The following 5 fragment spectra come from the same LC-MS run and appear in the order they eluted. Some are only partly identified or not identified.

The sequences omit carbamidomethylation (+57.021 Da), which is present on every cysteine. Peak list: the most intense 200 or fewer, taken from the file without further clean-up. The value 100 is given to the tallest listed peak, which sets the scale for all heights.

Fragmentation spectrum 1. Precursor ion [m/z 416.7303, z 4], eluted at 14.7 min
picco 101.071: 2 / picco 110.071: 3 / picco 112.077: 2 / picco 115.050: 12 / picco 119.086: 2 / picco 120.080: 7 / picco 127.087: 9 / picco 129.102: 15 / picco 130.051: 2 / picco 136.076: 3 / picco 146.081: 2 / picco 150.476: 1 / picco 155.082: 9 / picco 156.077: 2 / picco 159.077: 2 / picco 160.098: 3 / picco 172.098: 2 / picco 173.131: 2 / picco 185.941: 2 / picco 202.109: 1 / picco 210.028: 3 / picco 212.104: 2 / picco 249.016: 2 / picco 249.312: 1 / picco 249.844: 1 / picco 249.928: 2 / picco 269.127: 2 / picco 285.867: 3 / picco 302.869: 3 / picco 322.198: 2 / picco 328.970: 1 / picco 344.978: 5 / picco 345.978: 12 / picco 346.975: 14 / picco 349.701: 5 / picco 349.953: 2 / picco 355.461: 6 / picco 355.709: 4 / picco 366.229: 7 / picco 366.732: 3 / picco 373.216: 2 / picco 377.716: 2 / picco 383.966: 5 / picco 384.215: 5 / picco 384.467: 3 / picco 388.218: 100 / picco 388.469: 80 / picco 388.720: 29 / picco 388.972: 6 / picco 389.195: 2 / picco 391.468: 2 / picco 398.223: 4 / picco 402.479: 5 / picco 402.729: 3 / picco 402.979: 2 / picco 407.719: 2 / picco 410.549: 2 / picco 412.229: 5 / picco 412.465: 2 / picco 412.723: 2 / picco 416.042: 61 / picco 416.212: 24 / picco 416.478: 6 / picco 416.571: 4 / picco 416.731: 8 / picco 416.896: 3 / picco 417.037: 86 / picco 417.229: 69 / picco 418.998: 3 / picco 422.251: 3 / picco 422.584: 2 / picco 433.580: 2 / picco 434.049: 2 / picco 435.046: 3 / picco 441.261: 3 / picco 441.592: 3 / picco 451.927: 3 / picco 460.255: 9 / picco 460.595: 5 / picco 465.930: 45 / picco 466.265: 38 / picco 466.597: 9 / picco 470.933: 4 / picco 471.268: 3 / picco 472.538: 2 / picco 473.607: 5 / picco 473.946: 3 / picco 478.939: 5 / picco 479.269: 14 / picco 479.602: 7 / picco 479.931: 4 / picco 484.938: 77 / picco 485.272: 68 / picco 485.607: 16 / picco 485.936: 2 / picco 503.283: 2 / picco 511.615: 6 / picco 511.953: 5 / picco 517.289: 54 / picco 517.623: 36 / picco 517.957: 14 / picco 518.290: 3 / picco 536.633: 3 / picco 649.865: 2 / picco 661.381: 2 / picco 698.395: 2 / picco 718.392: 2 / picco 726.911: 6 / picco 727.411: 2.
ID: GGPGPGAGRPERRRLM, probability 0.90
Modifications: none
Molecular formula: C68H118N28O19S
Bond coverage: 6 of 15
Protein: Extracellular tyrosine-protein kinase PKDCC (PKDCC, Q504Y2)
Species: Homo sapiens
Residues whose order the peaks leave open: G6-R9, P10-E11, R12-M16
Interpreted peaks: b2 = 115.050 | b3 = 212.104 | b4 = 269.127 | y5^2+ = 366.229 | y5^2+ 13C = 366.732 | y14^4+ = 388.218 | y14^4+ 13C = 388.469 | y14^4+ 13C2 = 388.720 | y14^4+ 13C3 = 388.972 | prec-18^4+ = 412.229 | prec^4+ = 416.731 | y11^3+ = 433.580 | y12^3+ = 465.930 | y12^3+ 13C = 466.265 | y12^3+ 13C2 = 466.597 | y7^2+ = 479.269 | y13^3+ = 484.938 | y13^3+ 13C = 485.272 | y13^3+ 13C2 = 485.607 | y14^3+ = 517.289 | y14^3+ 13C = 517.623 | y14^3+ 13C2 = 517.957 | y14^3+ 13C3 = 518.290 | y11^2+ = 649.865 | y12^2+ = 698.395 | y13-17^2+ = 718.392 | y13^2+ = 726.911 | y13^2+ 13C = 727.411

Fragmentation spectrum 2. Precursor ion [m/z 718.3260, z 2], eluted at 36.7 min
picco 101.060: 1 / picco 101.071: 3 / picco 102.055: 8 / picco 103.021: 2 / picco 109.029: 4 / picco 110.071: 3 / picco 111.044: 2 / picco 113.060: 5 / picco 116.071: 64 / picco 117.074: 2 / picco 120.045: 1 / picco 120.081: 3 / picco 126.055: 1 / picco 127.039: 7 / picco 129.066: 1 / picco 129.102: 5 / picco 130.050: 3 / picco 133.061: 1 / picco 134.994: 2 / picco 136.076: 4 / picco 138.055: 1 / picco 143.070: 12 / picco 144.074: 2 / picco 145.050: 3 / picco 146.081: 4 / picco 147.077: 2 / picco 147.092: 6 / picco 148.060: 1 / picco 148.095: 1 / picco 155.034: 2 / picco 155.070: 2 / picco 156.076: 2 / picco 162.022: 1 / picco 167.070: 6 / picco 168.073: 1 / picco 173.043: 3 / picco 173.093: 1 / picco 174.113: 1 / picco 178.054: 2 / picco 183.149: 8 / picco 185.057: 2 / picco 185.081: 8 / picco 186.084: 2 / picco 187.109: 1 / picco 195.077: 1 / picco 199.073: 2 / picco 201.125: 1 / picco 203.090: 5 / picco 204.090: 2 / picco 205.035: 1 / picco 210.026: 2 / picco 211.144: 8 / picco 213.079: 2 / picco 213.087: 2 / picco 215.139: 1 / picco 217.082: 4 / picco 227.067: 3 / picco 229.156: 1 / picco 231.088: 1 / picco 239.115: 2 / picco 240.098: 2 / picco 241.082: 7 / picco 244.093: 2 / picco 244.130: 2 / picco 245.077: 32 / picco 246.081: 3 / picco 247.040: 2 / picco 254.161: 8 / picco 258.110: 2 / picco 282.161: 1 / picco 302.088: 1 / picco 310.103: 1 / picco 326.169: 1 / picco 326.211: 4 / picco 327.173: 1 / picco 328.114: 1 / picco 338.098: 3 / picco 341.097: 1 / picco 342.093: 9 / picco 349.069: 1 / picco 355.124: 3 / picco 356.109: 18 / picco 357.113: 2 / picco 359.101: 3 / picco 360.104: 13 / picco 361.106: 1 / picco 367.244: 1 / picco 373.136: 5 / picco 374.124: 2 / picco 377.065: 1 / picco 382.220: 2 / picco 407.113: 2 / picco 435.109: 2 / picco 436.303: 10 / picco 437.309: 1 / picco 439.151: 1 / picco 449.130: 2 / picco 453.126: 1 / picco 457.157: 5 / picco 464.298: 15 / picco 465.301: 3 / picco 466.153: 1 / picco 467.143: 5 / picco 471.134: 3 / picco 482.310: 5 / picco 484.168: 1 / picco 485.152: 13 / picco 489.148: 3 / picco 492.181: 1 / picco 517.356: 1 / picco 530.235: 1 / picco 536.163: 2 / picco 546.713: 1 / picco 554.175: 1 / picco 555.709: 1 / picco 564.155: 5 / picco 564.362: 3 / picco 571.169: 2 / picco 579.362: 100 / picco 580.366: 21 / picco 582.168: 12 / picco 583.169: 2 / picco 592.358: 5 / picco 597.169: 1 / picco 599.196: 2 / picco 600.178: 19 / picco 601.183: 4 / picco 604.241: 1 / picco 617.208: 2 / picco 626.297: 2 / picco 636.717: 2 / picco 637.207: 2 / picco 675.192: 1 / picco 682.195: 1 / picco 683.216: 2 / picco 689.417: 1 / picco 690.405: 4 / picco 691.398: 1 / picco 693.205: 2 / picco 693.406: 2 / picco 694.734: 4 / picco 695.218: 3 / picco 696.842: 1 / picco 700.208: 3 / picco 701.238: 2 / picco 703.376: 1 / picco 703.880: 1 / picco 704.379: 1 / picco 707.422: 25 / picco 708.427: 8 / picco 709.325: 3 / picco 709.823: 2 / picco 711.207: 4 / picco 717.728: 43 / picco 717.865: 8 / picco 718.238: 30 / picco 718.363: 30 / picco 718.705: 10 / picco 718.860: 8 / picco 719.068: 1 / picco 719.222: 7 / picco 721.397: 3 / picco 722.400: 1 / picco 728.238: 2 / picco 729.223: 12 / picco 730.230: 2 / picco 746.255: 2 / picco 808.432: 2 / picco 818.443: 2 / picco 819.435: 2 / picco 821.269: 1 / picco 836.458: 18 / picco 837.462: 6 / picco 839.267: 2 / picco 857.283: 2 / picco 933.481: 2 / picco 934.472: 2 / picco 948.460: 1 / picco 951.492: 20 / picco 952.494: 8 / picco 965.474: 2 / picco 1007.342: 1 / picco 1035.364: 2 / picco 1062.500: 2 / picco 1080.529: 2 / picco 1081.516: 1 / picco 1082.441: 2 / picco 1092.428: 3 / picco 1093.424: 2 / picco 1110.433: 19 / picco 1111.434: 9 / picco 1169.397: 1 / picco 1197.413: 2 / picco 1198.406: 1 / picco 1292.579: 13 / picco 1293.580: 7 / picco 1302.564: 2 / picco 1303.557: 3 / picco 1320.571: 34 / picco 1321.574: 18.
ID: unassigned

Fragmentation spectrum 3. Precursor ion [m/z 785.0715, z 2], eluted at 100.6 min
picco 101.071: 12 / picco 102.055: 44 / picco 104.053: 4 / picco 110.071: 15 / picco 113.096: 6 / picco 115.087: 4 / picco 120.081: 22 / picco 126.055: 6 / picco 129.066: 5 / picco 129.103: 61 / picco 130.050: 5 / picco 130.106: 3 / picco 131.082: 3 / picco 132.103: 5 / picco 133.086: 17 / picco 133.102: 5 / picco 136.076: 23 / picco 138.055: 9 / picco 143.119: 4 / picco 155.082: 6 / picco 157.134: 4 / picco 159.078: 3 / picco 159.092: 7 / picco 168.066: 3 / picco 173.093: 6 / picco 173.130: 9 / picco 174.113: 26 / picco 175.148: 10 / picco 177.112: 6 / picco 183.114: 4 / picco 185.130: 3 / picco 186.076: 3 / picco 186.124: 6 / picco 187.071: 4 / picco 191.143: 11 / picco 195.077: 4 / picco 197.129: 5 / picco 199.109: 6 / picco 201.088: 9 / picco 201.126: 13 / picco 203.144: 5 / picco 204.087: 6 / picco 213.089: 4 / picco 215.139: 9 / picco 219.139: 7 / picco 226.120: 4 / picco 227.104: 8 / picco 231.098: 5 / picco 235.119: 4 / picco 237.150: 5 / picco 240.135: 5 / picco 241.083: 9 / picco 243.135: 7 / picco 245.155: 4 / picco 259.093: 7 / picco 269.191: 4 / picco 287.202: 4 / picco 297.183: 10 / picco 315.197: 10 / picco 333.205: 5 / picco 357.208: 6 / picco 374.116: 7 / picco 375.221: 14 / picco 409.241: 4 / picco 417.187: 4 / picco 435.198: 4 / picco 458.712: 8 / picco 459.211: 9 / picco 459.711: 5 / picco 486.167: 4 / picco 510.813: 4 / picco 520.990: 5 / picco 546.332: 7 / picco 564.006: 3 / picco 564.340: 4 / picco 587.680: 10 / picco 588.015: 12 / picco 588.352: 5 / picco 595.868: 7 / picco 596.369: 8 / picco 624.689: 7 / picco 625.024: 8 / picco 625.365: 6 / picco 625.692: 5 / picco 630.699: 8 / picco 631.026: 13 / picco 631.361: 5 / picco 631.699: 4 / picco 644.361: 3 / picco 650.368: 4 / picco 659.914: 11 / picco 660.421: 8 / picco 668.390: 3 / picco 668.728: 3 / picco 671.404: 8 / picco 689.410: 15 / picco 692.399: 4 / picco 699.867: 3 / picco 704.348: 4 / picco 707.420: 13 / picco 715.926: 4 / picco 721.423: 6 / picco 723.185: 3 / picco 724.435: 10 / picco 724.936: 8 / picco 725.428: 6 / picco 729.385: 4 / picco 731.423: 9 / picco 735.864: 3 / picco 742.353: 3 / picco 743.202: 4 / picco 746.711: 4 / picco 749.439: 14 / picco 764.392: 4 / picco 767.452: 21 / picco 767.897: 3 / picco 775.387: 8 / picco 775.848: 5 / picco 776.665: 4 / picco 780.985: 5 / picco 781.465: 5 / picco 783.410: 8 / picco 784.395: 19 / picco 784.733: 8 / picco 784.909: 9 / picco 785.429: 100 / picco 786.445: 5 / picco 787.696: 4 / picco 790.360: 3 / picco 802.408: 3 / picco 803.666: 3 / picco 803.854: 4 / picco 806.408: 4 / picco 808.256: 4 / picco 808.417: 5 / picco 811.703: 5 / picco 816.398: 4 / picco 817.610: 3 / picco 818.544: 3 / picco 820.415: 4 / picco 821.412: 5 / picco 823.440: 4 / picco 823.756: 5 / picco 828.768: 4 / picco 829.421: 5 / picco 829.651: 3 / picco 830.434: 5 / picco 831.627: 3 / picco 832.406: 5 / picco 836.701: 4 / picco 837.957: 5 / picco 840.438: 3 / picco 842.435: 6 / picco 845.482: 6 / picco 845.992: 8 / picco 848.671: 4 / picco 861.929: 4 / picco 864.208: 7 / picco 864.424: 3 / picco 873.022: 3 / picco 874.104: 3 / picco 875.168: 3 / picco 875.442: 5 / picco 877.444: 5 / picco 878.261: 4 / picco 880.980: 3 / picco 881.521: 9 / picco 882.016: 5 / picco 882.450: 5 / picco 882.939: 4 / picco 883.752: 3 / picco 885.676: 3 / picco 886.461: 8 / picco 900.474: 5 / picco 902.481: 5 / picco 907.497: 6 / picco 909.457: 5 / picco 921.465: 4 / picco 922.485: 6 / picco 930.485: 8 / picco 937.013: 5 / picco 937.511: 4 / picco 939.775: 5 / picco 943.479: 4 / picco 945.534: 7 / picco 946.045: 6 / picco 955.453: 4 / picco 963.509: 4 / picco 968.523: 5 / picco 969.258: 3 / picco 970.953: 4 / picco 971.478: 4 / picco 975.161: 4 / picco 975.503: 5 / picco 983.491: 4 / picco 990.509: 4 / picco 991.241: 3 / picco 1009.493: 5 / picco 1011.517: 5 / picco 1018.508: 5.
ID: unidentified

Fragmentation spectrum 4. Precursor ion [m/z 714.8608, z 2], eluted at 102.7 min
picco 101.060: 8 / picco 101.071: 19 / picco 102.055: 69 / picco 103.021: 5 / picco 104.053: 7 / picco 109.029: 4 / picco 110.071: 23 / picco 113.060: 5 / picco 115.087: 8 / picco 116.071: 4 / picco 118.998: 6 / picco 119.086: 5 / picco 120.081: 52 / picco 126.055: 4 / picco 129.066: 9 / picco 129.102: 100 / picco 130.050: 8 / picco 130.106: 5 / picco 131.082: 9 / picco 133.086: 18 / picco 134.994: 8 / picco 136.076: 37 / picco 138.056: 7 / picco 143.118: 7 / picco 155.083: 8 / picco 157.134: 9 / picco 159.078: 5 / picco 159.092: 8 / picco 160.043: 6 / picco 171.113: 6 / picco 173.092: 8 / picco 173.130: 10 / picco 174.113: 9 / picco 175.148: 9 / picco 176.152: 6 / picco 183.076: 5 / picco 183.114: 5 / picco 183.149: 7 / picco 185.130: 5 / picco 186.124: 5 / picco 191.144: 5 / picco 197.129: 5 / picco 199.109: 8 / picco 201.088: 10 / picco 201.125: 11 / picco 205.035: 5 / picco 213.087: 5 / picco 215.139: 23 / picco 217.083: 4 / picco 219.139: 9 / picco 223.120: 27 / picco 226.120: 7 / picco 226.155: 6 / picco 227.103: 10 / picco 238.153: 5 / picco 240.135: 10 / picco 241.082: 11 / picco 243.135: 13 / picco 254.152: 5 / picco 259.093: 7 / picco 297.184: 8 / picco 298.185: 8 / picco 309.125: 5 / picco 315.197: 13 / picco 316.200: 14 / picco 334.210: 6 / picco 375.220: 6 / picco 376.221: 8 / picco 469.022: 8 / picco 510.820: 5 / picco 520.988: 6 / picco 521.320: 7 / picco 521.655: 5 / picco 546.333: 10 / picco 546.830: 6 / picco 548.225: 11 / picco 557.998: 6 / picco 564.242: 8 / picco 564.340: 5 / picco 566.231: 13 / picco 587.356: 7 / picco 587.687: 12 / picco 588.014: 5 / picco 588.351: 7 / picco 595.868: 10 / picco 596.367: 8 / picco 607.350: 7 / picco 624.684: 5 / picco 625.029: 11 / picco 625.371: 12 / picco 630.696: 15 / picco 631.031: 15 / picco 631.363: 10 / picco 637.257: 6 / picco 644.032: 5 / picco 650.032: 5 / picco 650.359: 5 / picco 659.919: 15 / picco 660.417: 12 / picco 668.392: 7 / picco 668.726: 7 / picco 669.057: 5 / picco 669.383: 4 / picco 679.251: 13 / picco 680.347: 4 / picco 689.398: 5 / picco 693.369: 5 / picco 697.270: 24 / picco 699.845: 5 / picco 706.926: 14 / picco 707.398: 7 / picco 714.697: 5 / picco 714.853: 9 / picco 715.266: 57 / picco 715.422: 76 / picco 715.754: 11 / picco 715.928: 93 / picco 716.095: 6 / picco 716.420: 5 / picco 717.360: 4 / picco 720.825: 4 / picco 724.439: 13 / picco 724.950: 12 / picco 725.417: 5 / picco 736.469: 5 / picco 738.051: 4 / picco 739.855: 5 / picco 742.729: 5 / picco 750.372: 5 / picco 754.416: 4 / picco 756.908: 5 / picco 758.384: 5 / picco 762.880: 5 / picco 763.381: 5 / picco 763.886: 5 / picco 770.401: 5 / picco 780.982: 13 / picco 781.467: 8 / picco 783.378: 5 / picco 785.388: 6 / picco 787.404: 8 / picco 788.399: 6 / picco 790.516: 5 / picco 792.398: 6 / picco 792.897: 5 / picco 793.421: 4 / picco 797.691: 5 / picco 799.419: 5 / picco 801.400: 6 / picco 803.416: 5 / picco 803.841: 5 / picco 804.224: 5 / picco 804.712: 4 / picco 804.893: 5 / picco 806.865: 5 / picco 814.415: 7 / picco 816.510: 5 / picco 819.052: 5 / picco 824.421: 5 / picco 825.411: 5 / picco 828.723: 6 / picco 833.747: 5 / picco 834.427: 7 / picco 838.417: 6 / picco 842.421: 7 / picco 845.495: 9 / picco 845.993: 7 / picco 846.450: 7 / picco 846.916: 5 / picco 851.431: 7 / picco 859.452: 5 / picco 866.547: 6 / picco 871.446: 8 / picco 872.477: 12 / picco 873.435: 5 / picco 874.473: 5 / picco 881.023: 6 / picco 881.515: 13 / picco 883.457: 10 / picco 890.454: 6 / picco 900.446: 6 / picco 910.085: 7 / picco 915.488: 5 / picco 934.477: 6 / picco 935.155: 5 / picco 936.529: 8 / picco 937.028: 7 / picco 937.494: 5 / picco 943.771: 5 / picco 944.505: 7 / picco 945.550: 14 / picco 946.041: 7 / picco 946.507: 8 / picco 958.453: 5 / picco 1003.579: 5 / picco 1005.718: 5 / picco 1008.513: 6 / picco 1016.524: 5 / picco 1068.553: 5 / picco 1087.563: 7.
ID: unknown

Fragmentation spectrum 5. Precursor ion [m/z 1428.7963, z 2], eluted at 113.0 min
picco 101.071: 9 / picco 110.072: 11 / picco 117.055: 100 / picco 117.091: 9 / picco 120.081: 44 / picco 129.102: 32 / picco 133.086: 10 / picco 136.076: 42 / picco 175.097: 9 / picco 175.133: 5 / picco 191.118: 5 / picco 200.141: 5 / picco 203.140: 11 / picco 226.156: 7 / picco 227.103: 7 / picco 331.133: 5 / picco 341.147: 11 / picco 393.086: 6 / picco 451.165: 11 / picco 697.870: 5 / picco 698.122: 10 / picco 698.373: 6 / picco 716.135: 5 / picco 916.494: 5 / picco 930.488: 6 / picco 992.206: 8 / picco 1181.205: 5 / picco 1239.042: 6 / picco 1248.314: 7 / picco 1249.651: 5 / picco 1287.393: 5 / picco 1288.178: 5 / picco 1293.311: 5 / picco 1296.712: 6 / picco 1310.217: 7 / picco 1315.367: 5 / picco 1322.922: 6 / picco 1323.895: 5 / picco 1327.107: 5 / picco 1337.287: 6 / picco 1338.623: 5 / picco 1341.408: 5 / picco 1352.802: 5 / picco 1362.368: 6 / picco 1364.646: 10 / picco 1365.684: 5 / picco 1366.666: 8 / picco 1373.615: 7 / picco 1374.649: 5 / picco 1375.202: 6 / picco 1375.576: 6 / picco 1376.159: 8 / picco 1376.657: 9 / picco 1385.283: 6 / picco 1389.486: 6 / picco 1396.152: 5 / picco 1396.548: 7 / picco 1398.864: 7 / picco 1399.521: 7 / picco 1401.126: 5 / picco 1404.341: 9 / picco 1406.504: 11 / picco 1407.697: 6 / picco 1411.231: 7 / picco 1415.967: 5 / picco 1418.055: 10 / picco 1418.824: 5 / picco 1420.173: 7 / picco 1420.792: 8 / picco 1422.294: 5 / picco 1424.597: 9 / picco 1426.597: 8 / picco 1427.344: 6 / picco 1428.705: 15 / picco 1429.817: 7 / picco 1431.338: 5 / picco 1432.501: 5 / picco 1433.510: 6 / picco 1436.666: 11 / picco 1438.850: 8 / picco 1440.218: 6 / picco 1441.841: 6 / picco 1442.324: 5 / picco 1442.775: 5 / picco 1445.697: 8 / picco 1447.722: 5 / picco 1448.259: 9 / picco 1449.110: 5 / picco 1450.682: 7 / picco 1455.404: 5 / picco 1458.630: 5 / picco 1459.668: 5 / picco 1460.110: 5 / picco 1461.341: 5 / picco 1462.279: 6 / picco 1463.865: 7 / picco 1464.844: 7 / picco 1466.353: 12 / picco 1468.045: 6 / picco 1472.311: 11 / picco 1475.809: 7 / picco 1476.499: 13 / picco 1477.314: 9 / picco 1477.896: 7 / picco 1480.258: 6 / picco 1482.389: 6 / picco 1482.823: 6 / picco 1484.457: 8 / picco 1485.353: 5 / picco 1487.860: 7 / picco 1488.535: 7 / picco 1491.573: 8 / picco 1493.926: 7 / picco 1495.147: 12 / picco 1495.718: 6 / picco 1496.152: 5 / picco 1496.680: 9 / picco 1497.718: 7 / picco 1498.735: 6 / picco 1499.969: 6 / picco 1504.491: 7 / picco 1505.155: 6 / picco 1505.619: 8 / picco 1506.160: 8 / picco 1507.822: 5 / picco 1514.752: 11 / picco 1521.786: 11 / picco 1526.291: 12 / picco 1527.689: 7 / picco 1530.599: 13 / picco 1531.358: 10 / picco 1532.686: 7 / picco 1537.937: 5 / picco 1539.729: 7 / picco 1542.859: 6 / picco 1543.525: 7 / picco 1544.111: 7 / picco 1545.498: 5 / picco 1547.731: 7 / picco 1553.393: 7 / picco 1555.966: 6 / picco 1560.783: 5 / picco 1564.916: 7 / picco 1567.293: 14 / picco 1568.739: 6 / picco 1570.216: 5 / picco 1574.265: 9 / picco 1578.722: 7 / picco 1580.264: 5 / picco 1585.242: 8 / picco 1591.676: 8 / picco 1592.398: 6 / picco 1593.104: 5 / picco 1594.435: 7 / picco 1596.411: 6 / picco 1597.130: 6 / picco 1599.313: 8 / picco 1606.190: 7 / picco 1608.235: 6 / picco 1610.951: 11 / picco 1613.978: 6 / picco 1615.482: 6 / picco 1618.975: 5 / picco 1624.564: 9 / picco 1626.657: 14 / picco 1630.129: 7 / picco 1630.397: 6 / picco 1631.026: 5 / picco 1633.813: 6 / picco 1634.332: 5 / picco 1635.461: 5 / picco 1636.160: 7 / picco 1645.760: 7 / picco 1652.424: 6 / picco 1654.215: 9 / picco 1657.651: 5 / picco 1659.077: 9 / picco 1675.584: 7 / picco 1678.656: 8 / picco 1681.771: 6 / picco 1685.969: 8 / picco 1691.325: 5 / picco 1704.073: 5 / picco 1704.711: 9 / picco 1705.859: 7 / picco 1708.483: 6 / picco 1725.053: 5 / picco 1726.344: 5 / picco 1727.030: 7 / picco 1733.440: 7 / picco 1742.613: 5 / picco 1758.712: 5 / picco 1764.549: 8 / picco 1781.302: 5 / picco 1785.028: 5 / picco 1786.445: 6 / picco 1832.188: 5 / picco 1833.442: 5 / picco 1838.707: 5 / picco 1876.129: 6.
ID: no reliable match

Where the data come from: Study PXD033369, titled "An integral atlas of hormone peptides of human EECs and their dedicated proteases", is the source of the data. Sample from Homo sapiens. Human ileum-derived organoids with doxycycline-inducible NEUROG3 were differentiated into enteroendocrine cells to study prohormone processing. CRISPR-Cas9 knockouts of hormone-processing proteases (PCSK1, PCSK2, PCSK1/PCSK2, CPE, CPB1 and others) were compared with parental and wild-type sibling clones by peptidomics of intracellular lysates and stimulated secretomes, in technical triplicates. A protease was not used on the sample before the peptides were measured. The peptides were measured on Orbitrap Exploris 480.